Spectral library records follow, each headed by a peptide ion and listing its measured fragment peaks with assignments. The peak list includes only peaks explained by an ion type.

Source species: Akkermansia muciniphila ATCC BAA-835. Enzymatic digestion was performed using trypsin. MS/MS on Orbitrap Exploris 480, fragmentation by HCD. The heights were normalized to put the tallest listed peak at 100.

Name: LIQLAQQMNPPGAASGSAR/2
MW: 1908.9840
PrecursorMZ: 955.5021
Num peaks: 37
101.071 7 immonium Q
175.119 4 y1
199.180 5 a2
214.155 2 internal IQ-CO
227.176 4 b2
242.150 7 internal IQ
313.187 5 internal QLA
355.234 27 b3
390.210 3 y4
426.273 7 internal IQLA
435.724 2 y10^2+
441.248 4 internal QLAQ
459.204 2 internal AQQM
468.319 8 b4
477.241 5 y5
539.357 9 b5
548.280 7 y6
667.420 5 b6
676.339 3 y8
773.389 14 y9
795.473 7 b7
852.427 3 y10-H2O
853.420 4 y10-NH3
870.443 100 y10
909.478 2 b8-NH3
926.509 6 b8
946.997 4 parent-NH3^2+
984.485 29 y11
1023.531 3 b9-NH3
1040.557 4 b9
1115.525 22 y12
1226.568 3 y13-NH3
1243.587 14 y13
1354.615 5 y14-NH3
1371.649 13 y14
1442.682 10 y15
1555.772 3 y16
Confidence in the match: 99%

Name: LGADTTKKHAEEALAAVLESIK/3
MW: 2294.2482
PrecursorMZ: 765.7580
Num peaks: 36
110.071 10 immonium H
129.102 64 y1-H2O
143.118 10 a2
147.113 16 y1
171.113 23 b2
173.128 100 internal SI-CO
201.123 40 internal SI
242.150 26 b3
347.229 13 y3
357.177 12 b4
476.274 9 y4
512.283 10 b10^2+
576.806 12 b11^2+
589.359 16 y5
641.324 19 b12^2+
676.844 43 b13^2+
688.426 16 y6
728.062 18 y21^3+
728.397 28 y21^3+ 13C
733.386 40 b14^2+
759.464 36 y7
759.745 12 parent-H2O^3+
768.906 28 b15^2+
804.422 27 b16^2+
830.498 54 y8
853.966 24 b17^2+
910.495 12 b18^2+
919.515 11 y17^2+
943.583 25 y9
970.047 11 y18^2+
970.548 16 y18^2+ 13C
1014.628 17 y10
1018.536 11 b20^2+
1091.589 17 y21^2+
1143.657 13 y11
1272.702 10 y12
Confidence in the match: 99%

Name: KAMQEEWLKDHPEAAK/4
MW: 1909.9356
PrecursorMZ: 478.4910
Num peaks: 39
101.071 15 immonium Q
102.055 30 immonium E
104.053 14 immonium M
110.071 22 immonium H
129.102 94 y1-H2O
130.086 20 y1-NH3
147.113 22 y1
159.092 47 immonium W
218.149 10 y2
235.119 49 internal HP
244.128 15 internal KD
258.145 100 y5^2+
260.106 11 internal MQ
289.187 19 y3
369.175 12 internal PEAA
381.187 27 internal KDH
418.230 20 y4
442.217 19 b4-NH3
448.233 36 y8^2+
474.236 47 parent-NH3^4+
474.485 32 parent-NH3^4+ 13C
504.777 42 y9^2+
515.281 51 y5
571.262 26 b5-NH3
588.280 19 b5
594.954 16 y15^3+
597.817 29 y10^2+
652.344 22 y6
653.335 15 y11-H2O^2+
662.336 13 y11^2+
690.321 11 b11-NH3^2+
698.835 22 b11^2+
700.291 12 b6-NH3
717.321 22 b6
726.857 18 y12^2+
767.362 18 y7
782.374 23 y13-NH3^2+
790.893 18 y13^2+
895.467 18 y8
Confidence in the match: 99%

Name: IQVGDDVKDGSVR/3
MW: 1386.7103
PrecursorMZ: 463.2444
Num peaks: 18
101.071 29 immonium Q
175.118 20 y1
225.124 14 b2-NH3
242.150 41 b2
288.083 16 internal GDD
331.186 17 y6^2+
380.720 30 y7^2+
387.150 18 internal VGDD
418.242 38 y4
438.235 14 y8^2+
524.255 72 y10^2+
533.269 68 y5
573.791 100 y11^2+
628.812 24 y12-H2O^2+
629.308 73 y12-NH3^2+
661.364 50 y6
760.434 18 y7
1047.506 27 y10
Confidence in the match: 99%

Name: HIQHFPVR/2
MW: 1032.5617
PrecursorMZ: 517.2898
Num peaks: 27
101.071 4 immonium Q
110.071 45 immonium H
120.081 2 immonium F
175.119 14 y1
223.155 58 a2
242.150 1 internal IQ
251.150 32 b2
266.125 2 internal QH
328.187 5 y5^2+
354.215 7 y3-NH3
361.198 19 b3-H2O
371.240 13 y3
379.208 7 b3
383.704 4 y6-NH3^2+
392.217 2 y6^2+
413.192 3 internal QHF
448.758 9 y7^2+
508.284 4 parent-H2O^2+
508.778 5 parent-NH3^2+
635.345 2 a5
655.367 32 y5
663.335 6 b5
766.403 9 y6-NH3
783.426 100 y6
859.460 3 b7
879.488 1 y7-NH3
896.511 33 y7
Confidence in the match: 99%